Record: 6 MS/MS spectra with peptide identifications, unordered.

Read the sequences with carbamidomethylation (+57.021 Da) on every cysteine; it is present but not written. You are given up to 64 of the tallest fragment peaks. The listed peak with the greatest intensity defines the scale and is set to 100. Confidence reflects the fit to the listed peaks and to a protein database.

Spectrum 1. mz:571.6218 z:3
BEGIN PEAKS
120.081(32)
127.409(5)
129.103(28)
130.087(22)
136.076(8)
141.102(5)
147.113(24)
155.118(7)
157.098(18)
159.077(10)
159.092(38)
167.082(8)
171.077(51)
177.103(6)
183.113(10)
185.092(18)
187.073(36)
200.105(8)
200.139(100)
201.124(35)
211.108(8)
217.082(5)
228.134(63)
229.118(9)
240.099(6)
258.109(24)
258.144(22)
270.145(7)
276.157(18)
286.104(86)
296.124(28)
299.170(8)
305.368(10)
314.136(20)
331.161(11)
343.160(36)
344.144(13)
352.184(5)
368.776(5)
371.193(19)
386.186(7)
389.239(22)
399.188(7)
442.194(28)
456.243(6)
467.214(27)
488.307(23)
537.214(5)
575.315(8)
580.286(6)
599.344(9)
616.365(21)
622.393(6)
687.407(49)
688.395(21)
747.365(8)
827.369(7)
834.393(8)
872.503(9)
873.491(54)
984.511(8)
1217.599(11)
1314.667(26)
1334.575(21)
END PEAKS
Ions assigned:
147.113,y1 +K
276.157,y2 +E
389.239,y3 +I
488.307,y4 +V
616.365,y5 +Q
687.407,y6 +A
873.491,y7 +W
1217.599,y10 +SEQ
1314.667,y11 +P
171.077,b2 +[Acetyl]-GA
286.104,b3 +D
399.188,b4 +I
129.103,y1-H2O
130.087,y1-NH3
258.144,y2-H2O
599.344,y5-NH3
984.511,y8-NH3
258.109,a3
371.193,a4
157.098,internal PS-CO
159.077,internal AD-CO
167.082,internal PS-H2O
185.092,internal PS
187.073,internal AD
200.105,internal AQ
200.139,internal QV-CO
201.124,internal DI-CO
217.082,internal SE
228.134,internal QV
229.118,internal DI
296.124,internal PSE-H2O
299.170,internal AQV
314.136,internal PSE
442.194,internal PSEQ
159.092,imm. W
Best candidate: [Acetyl]-GADIPSEQWAQVIEK
Conf.: 0.99
Modified residues: acetylation on the N-terminus
Molecular formula: C76H117N19O26

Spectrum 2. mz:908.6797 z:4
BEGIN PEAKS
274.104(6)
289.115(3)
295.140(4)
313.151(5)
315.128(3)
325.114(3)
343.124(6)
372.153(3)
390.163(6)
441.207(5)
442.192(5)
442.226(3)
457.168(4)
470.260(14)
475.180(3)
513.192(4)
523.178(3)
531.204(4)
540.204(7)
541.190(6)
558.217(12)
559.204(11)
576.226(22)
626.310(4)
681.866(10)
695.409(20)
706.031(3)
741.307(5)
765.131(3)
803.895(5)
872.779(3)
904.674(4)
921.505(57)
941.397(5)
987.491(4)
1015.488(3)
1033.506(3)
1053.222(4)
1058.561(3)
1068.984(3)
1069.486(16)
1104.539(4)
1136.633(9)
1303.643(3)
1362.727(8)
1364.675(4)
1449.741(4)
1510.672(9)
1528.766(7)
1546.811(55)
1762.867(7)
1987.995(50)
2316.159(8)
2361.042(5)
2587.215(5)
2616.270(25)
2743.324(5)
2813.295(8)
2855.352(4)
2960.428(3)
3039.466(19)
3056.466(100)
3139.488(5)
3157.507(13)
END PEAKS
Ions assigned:
470.260,y4
695.409,y6 +PK
921.505,y8 +PE
1136.633,y10 +SK
1362.727,y12 +PE
681.866,y12²⁺
1449.741,y13 +S
1546.811,y14 +P
1762.867,y16 +SE
1987.995,y18 +PQ
1058.561,y19²⁺ +K
706.031,y19³⁺
2316.159,y21 +AE
2616.270,y24 +GNE
872.779,y24³⁺
3056.466,y28
1528.766,y28²⁺
3157.507,y29 +T
274.104,b3 +ADS
475.180,b5 +SN
576.226,b6 +T
2855.352,y26-NH3
3039.466,y28-NH3
3139.488,y29-H2O
343.124,b4-H2O
457.168,b5-H2O
558.217,b6-H2O
559.204,b6-NH3
289.115,internal SSN
295.140,internal NTP-H2O
313.151,internal NTP
315.128,internal NEA
372.153,internal GNEA
390.163,internal SSNT
441.207,internal PSQQ
442.192,internal PQSE
626.310,internal PSPESK
Best candidate: ADSSNTPSQQGNEAEKPQSEPSPESKPEPKPEPK
Conf.: 0.90
Modified residues: none
Molecular formula: C151H239N43O61

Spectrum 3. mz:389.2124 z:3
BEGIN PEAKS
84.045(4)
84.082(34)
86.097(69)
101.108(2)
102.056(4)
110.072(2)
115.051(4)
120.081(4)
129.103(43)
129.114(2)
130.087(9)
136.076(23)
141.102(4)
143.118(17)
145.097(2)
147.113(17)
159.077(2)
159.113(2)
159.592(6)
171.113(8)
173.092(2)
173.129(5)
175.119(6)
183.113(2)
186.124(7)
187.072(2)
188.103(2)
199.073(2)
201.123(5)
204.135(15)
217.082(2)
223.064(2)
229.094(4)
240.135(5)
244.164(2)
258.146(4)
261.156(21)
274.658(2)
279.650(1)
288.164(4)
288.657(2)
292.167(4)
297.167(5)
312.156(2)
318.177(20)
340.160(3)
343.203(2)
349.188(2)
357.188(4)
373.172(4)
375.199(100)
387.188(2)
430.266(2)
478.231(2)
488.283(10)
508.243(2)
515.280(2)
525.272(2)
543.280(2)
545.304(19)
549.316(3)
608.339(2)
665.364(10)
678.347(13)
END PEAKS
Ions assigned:
147.113,y1 +K
204.135,y2 +G
261.156,y3 +G
318.177,y4 +G
159.592,y4²⁺
375.199,y5 +G
188.103,y5²⁺
488.283,y6 +L
545.304,y7 +G
292.167,b2 +YK
508.243,b4 +ES
678.347,b6 +LG
129.103,y1-H2O
130.087,y1-NH3
186.124,y2-H2O
115.051,internal GG
143.118,internal LG-CO
171.113,internal LG
173.129,internal SL-CO
183.113,internal SL-H2O
199.073,internal ES-H2O
201.123,internal SL
217.082,internal ES
229.094,internal GGGG
240.135,internal KE-H2O
258.146,internal KE
387.188,internal ESLG
84.045,imm. E-H2O
84.082,imm. K-NH3
86.097,imm. L/I
101.108,imm. K
102.056,imm. E
136.076,imm. Y
Best candidate: YKESLGLGGGGK
Conf.: 0.99
Modified residues: none
Molecular formula: C51H84N14O17

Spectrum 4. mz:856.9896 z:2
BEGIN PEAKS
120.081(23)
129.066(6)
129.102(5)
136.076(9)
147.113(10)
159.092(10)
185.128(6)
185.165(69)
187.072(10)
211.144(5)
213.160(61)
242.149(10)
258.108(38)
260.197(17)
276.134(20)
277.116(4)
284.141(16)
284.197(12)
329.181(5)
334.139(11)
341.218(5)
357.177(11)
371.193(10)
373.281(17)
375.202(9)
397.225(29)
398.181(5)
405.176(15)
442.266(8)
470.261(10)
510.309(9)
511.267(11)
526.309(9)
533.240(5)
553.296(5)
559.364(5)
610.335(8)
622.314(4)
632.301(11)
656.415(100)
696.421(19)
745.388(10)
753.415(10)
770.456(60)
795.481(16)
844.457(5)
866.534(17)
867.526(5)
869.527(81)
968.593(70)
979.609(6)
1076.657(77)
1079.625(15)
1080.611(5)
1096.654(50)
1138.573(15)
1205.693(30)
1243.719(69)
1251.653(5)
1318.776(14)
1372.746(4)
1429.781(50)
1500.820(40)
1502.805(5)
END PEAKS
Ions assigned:
147.113,y1 +K
260.197,y2 +L
373.281,y3 +L
559.364,y4 +W
656.415,y5 +P
770.456,y6 +N
869.527,y7 +V
968.593,y8 +V
1096.654,y9 +Q
1243.719,y10 +F
1429.781,y12 +GE
1500.820,y13 +A
213.160,b2 +VL
284.197,b3 +A
341.218,b4 +G
470.261,b5 +E
745.388,b7 +FQ
844.457,b8 +V
129.102,y1-H2O
1079.625,y9-NH3
185.165,a2
442.266,a5
129.066,internal AG
185.128,internal LA
187.072,internal GE
242.149,internal LAG
258.108,internal AGE
276.134,internal FQ
277.116,internal EF
284.141,internal PW
334.139,internal GEF
371.193,internal LAGE
375.202,internal FQV
397.225,internal PWL
398.181,internal NPW
405.176,internal EFQ
510.309,internal PWLL
511.267,internal NPWL
120.081,imm. F
159.092,imm. W
Best candidate: VLAGEFQVVNPWLLK
Conf.: 0.99
Modified residues: none
Molecular formula: C83H129N19O20

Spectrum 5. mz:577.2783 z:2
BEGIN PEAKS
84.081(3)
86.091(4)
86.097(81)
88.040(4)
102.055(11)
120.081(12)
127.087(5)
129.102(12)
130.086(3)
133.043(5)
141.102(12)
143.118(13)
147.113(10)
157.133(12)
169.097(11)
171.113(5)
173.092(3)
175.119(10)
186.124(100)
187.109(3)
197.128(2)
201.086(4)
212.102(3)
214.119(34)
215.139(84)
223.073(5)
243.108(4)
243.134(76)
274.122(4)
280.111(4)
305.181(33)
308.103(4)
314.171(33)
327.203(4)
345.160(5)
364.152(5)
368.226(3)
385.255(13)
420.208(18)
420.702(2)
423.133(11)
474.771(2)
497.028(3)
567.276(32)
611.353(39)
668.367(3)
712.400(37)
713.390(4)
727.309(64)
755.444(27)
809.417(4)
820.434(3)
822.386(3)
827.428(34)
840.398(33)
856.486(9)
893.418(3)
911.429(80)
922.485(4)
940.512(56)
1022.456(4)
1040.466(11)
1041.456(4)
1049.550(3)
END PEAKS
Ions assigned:
147.113,y1 +K
305.181,y3 +GT
420.208,y4 +D
567.276,y5 +F
727.309,y6 +C
364.152,y6²⁺
840.398,y7 +L
420.702,y7²⁺
911.429,y8 +A
1040.466,y9 +E
243.134,b2 +LE
314.171,b3 +A
129.102,y1-H2O
130.086,y1-NH3
822.386,y7-H2O
893.418,y8-H2O
1022.456,y9-H2O
215.139,a2
173.092,internal EA-CO
201.086,internal EA
274.122,internal LC
280.111,internal CF-CO
308.103,internal CF
345.160,internal ALC
423.133,internal CFD
84.081,imm. K-NH3
86.097,imm. L/I
88.040,imm. D
102.055,imm. E
120.081,imm. F
133.043,imm. C(cam)
Best candidate: LEALCFDGTK
Conf.: 0.90
Modified residues: only the fixed ones
Molecular formula: C50H80N12O17S

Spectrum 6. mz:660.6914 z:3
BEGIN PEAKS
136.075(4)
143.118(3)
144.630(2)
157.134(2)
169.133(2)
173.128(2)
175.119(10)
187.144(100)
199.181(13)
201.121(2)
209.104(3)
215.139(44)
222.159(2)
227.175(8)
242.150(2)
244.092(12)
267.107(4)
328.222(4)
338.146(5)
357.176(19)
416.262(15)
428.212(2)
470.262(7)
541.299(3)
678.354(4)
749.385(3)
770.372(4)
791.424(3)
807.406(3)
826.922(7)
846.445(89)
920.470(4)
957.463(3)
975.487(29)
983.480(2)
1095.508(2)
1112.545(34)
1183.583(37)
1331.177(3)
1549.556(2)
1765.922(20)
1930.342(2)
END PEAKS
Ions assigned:
175.119,y1 +R
416.262,y3 +QL
678.354,y5 +FD
846.445,y7 +PA
975.487,y8 +E
1112.545,y9 +H
1183.583,y10 +A
770.372,y13²⁺ +DQI
826.922,y14²⁺ +L
1765.922,y15 +L
215.139,b2 +TL
328.222,b3 +L
187.144,a2
199.181,internal LL-CO
209.104,internal AH
227.175,internal LL
242.150,internal QI
244.092,internal DQ
267.107,internal HE
338.146,internal AHE
357.176,internal LDQ
428.212,internal DQIA
470.262,internal LLDQ
Best candidate: TLLLDQIAHEPAFDQLR
Conf.: 0.99
Modified residues: none
Molecular formula: C89H142N24O27

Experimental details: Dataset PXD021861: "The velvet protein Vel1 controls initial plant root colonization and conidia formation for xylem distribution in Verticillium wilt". Sample organism: Verticillium dahliae JR2. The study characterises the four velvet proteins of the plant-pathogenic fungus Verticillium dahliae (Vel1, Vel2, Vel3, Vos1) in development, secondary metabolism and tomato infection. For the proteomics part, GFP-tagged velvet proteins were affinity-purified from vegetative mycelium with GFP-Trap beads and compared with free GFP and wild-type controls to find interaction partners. Digestion was done with trypsin. Instrument for these spectra: Q Exactive HF. Fragment peaks have been charge-reduced to 1+ wherever their charge could be determined.